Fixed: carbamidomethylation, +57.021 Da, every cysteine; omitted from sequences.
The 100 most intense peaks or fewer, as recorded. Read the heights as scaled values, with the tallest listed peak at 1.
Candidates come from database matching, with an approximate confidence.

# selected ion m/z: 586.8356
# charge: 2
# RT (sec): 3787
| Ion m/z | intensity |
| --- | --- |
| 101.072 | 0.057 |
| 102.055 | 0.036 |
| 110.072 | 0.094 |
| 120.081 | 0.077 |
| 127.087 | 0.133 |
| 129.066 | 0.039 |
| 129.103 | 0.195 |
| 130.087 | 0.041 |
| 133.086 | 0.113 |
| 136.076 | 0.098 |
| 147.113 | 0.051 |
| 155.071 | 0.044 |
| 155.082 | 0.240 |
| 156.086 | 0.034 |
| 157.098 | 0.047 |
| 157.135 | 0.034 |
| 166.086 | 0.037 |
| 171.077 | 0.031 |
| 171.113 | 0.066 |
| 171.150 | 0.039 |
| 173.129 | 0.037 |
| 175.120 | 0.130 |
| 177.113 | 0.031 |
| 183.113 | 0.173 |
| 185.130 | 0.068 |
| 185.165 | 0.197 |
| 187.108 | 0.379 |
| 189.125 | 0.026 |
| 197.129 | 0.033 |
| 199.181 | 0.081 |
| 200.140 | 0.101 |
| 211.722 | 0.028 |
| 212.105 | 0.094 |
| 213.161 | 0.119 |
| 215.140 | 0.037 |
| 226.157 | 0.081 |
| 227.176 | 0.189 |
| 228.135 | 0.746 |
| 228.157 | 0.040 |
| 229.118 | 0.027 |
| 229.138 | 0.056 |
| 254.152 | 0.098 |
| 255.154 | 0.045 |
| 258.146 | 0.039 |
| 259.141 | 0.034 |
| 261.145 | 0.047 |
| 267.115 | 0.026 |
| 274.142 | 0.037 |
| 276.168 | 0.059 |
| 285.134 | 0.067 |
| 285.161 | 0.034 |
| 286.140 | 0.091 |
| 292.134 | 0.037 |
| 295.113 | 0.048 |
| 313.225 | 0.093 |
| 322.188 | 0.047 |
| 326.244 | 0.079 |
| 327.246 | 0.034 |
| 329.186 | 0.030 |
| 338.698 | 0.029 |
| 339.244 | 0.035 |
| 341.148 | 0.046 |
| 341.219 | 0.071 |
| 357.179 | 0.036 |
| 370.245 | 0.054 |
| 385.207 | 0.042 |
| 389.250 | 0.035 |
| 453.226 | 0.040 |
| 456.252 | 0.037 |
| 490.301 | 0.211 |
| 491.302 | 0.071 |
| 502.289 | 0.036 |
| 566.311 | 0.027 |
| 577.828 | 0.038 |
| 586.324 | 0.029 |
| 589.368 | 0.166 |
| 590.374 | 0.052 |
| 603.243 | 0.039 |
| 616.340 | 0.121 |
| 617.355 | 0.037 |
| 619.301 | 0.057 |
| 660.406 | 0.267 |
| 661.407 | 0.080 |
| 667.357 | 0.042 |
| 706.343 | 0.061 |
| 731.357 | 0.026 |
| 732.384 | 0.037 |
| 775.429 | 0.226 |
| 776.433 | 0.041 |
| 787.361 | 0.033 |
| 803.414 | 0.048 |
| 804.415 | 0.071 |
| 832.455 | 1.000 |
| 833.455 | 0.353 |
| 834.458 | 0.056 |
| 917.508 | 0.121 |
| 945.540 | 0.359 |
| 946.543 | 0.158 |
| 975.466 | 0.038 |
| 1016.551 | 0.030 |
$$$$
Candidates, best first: {"AGVLGDAVTITR": 0.99}
Modifications: none; Matched intensity: 57%; Protein match: Large ribosomal subunit protein eL22 (AXG93_1520s1030, A0A176VGD8); Location: 55-66; Species: Marchantia polymorpha
Explained peaks:
101.072 → a2
129.066 → b2
129.103 → int(GV-CO)
157.098 → int(GV)
171.113 → int(LG)
175.120 → y1
185.165 → int(VL-CO)
197.129 → int(TI-H2O)
200.140 → a3
213.161 → int(VL)
215.140 → int(TI)
228.135 → b3
229.138 → b3+i
259.141 → y2-NH3
276.168 → y2
286.140 → int(LGD)
313.225 → a4
341.219 → b4
357.179 → int(LGDA)
385.207 → int(VLGD)
389.250 → y3
490.301 → y4
491.302 → y4+i
577.828 → prec-H2O^2
589.368 → y5
590.374 → y5+i
660.406 → y6
661.407 → y6+i
775.429 → y7
776.433 → y7+i
832.455 → y8
833.455 → y8+i
834.458 → y8+2i
945.540 → y9
946.543 → y9+i

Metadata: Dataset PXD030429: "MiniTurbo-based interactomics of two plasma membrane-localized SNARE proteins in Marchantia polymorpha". Organism of origin: Marchantia polymorpha. Protease used: trypsin. The instrument in this experiment was Q Exactive; ions were fragmented by HCD.